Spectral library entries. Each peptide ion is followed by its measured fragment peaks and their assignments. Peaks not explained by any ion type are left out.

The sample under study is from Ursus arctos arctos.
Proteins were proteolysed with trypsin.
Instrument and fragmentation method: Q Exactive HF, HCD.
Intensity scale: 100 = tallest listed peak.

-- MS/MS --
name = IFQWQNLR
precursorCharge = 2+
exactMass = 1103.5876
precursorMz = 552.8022
| Mass | INTENSITY (%) | annotation |
| :-: | :-: | :-: |
| 84.045 | 15 | imm(Q-NH3) |
| 86.097 | 100 | imm(L/I) |
| 101.072 | 32 | imm(Q) |
| 112.087 | 2 | imm(R-NH3) |
| 120.081 | 83 | imm(F) |
| 158.092 | 3 | y1-NH3 |
| 159.091 | 5 | imm(W) |
| 175.119 | 21 | y1 |
| 233.165 | 56 | a2 |
| 243.109 | 2 | internal QN |
| 261.160 | 14 | b2 |
| 271.178 | 2 | y2-NH3 |
| 276.135 | 17 | internal FQ |
| 287.151 | 4 | internal QW-CO |
| 288.203 | 7 | y2 |
| 315.145 | 6 | internal QW |
| 385.219 | 6 | y3-NH3 |
| 389.219 | 4 | b3 |
| 402.246 | 17 | y3 |
| 429.189 | 3 | internal WQN |
| 496.255 | 3 | y7 2+ |
| 512.295 | 3 | y4-H2O |
| 513.280 | 9 | y4-NH3 |
| 530.306 | 28 | y4 |
| 542.272 | 2 | internal WQNL |
| 699.358 | 4 | y5-NH3 |
| 716.385 | 79 | y5 |
| 827.418 | 23 | y6-NH3 |
| 844.444 | 59 | y6 |
| 974.483 | 2 | y7-NH3 |
| 991.512 | 17 | y7 |
Est. probability: 0.99

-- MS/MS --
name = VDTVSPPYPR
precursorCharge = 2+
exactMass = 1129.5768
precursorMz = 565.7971
| Mass | INTENSITY (%) | annotation |
| :-: | :-: | :-: |
| 136.076 | 22 | imm(Y) |
| 157.097 | 5 | internal SP-CO |
| 173.129 | 21 | internal TV-CO |
| 175.119 | 7 | y1 |
| 183.113 | 4 | internal TV-H2O |
| 185.092 | 5 | internal SP |
| 187.108 | 17 | a2 |
| 201.124 | 9 | internal TV |
| 215.103 | 26 | b2 |
| 217.083 | 8 | internal DT |
| 255.145 | 6 | y2-NH3 |
| 272.172 | 9 | y2 |
| 284.163 | 5 | internal VSP |
| 288.156 | 8 | a3 |
| 298.140 | 34 | b3-H2O |
| 315.174 | 16 | y5 2+ |
| 316.151 | 21 | b3 |
| 397.208 | 5 | b4-H2O |
| 532.290 | 19 | y4 |
| 612.316 | 8 | y5-NH3 |
| 629.342 | 79 | y5 |
| 696.359 | 10 | b7 |
| 716.374 | 100 | y6 |
| 815.445 | 20 | y7 |
| 916.491 | 18 | y8 |
| 1031.520 | 9 | y9 |
Est. probability: 0.99